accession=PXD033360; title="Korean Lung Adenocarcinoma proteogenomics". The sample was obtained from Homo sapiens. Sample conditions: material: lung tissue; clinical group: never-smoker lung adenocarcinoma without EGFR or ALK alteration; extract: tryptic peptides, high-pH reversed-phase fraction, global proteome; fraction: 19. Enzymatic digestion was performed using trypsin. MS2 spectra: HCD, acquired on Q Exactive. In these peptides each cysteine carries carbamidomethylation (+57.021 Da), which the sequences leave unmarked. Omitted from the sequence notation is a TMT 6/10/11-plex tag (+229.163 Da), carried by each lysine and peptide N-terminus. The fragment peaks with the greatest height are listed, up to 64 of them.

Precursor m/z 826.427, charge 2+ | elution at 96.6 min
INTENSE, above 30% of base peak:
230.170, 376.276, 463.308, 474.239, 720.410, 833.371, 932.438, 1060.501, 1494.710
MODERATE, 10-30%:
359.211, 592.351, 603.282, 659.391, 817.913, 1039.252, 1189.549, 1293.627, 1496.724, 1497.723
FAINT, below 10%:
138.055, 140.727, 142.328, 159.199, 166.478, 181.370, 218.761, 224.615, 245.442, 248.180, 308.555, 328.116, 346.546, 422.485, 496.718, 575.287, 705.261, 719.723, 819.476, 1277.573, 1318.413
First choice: EDETEVQESK
Certainty: 0.99
PTMs: only the fixed ones | Elemental formula: C63[13C]8H116N14[15N]2O28 | Theoretical neutral mass: 1650.8354 Da | From protein: A-kinase anchor protein 9 (AKAP9, Q99996) | Protein positions: 2753-2762 | Species: Homo sapiens | Precursor neutral mass: 1650.839 Da | Order taken from the database: T4-E5
Annotation: 376.276 -> y1, 463.308 -> y2, 592.351 -> y3, 720.410 -> y4, 819.476 -> y5, 1293.627 -> y9, 359.211 -> b1, 474.239 -> b2, 603.282 -> b3, 833.371 -> b5, 932.438 -> b6, 1060.501 -> b7, 1189.549 -> b8, 575.287 -> a3, 817.913 -> precursor-NH3^2, 230.170 -> intact tag